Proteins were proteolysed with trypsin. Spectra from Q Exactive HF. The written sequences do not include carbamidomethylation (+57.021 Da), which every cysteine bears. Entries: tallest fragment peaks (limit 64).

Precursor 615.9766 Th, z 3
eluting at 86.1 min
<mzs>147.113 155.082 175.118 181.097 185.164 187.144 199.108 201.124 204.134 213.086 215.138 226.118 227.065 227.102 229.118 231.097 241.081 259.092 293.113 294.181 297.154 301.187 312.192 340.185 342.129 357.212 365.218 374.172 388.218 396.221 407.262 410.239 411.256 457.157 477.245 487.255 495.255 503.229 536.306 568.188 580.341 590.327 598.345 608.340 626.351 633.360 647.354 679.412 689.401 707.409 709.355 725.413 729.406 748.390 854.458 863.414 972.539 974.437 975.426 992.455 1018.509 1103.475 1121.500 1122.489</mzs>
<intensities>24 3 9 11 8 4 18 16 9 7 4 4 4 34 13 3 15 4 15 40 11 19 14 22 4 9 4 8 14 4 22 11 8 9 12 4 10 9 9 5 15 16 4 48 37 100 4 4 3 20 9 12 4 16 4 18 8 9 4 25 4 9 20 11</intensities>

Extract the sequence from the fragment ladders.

Neutral mass 1844.908 Da (precursor m/z 615.9766, 3+).

Here is the y series, read from the C-terminus and starting from water plus a proton (19.018):
y1 147.113: +128.095 = K
y2 294.181: +147.068 = F
y3 407.262: +113.081 = L/I
y4 536.306: +129.044 = E
y5 633.360: +97.054 = P
y6 748.390: +115.030 = D
y7 863.414: +115.024 = D
y8 992.455: +129.041 = E
y9 1121.500: +129.045 = E
From the final y ion to the full peptide (MH+): 724.42 = a gap of unknown composition

b ions, from the N-terminus, starting at a proton (1.007):
b 626.351: +625.344 = a gap of unknown composition
b 725.413: +99.062 = V
b 854.458: +129.045 = E

Partial sequence: [625.344 Da]VEEDDPELFK. Any L could be I.

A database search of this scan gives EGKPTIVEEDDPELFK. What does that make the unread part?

- EGKPTI: calculated 625.344, observed 625.344
The peptide's calculated mass is 1844.904 Da.

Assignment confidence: 99%
Fragment assignments: y1 147.113 | internal PT-18 181.097 | internal TI-28 187.144 | internal PT 199.108 | internal VE-28 201.124 | y3(2+) 204.134 | internal DP 213.086 | internal TI 215.138 | internal PE 227.102 | internal VE 229.118 | internal EE-28 231.097 | internal EE-18 241.081 | internal EE 259.092 | y2 294.181 | b3-18 297.154 | internal PTI 312.192 | internal PEL 340.185 | internal DPE 342.129 | y3 407.262 | internal EDDP 457.157 | internal PELF 487.255 | b5-18 495.255 | y4 536.306 | b6-18 608.340 | b6 626.351 | y5 633.360 | b7-18 707.409 | b7 725.413 | y6 748.390 | b8 854.458 | y7 863.414 | y8-18 974.437 | y8-17 975.426 | y8 992.455 | y9-18 1103.475 | y9 1121.500